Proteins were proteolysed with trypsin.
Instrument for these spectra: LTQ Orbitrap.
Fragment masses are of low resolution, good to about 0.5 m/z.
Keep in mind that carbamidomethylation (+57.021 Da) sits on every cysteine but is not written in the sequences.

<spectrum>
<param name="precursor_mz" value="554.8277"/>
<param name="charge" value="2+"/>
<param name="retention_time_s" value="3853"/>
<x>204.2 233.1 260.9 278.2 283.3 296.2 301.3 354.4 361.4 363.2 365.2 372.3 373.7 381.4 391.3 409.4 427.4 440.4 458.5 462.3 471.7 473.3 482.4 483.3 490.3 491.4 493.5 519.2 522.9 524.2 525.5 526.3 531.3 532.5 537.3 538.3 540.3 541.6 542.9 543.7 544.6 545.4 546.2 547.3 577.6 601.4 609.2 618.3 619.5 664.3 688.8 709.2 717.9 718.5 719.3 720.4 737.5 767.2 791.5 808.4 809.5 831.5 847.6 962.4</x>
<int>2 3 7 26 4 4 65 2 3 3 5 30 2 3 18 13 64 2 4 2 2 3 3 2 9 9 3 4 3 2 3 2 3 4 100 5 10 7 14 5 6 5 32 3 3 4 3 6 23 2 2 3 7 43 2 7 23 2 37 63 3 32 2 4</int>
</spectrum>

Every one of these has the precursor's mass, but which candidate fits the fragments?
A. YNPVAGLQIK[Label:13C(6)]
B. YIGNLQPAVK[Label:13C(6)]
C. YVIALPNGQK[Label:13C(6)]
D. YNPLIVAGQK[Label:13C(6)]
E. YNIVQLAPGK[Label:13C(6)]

Option: E; peptide: YNIVQLAPGK[Label:13C(6)]. Tally of matched b and y ions: 4 for A, 1 for B, 1 for C, 5 for D and 9 for E.

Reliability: confident, 98%
Labelled peaks: 278.2 (b2+) | 363.2 (a3+) | 391.3 (b3+) | 462.3 (a4+) | 490.3 (b4+) | 491.4 (y5+) | 546.2 (p-H2O++) | 618.3 (b5+) | 619.5 (y6+) | 718.5 (y7+) | 831.5 (y8+)